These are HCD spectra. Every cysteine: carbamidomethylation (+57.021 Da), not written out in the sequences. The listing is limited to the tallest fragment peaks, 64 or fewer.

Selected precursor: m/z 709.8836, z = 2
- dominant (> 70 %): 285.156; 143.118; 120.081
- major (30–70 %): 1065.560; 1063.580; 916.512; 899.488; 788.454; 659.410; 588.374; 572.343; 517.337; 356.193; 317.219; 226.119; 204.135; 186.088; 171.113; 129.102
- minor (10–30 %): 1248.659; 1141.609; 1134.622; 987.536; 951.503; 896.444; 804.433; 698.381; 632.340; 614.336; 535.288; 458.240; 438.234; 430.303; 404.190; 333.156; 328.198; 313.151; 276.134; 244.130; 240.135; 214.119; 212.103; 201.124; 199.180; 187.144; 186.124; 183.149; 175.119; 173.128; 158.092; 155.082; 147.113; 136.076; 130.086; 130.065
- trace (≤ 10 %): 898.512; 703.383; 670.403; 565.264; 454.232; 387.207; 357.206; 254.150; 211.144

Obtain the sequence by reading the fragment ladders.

The precursor ion (m/z 709.8836, charge 2+) has a neutral mass of 1417.753 Da.

y ions: C-terminus first, starting mass water plus a proton (19.018):
y1 147.113: +128.095 = K
y2 204.135: +57.022 = G
y3 317.219: +113.084 = L/I
y4 430.303: +113.084 = L/I
y5 517.337: +87.034 = S
y6 588.374: +71.037 = A
y7 659.410: +71.036 = A
y8 788.454: +129.044 = E
y9 916.512: +128.058 = Q
y10 1063.580: +147.068 = F
y11 1134.622: +71.042 = A
y12 1248.659: +114.037 = N
How far from the last y ion to MH+? 170.10 = tentatively A + V, or G + L/I, order unknown

b ladder, read from the N-terminal end, beginning with a proton (1.007):
b2 171.113: +170.106 = tentatively A + V, or G + L/I, order unknown
b3 285.156: +114.043 = N
b4 356.193: +71.037 = A

These singly charged ions give only part of the sequence: <gap 170.106>NAFQEAASLLGK. Leu and Ile weigh the same, so both are written L.

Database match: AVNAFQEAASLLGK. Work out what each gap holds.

AV accounts for the 170.106 gap (calc. 170.106).
Its calculated mass is 1417.757 Da, and the precursor gives 1417.753.

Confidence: secure, 99%
Peak assignments:
m/z 120.081: immonium F
m/z 129.102: y1-H2O
m/z 130.086: y1-NH3
m/z 143.118: a2
m/z 147.113: y1
m/z 158.092: int(NA-CO)
m/z 171.113: b2
m/z 173.128: int(SL-CO)
m/z 186.088: int(NA)
m/z 186.124: y2-H2O
m/z 201.124: int(SL)
m/z 204.135: y2
m/z 214.119: int(VN)
m/z 276.134: int(FQ)
m/z 285.156: b3
m/z 317.219: y3
m/z 328.198: a4
m/z 333.156: int(NAF)
m/z 356.193: b4
m/z 430.303: y4
m/z 517.337: y5
m/z 588.374: y6
m/z 659.410: y7
m/z 788.454: y8
m/z 899.488: y9-NH3
m/z 916.512: y9
m/z 1063.580: y10
m/z 1134.622: y11
m/z 1248.659: y12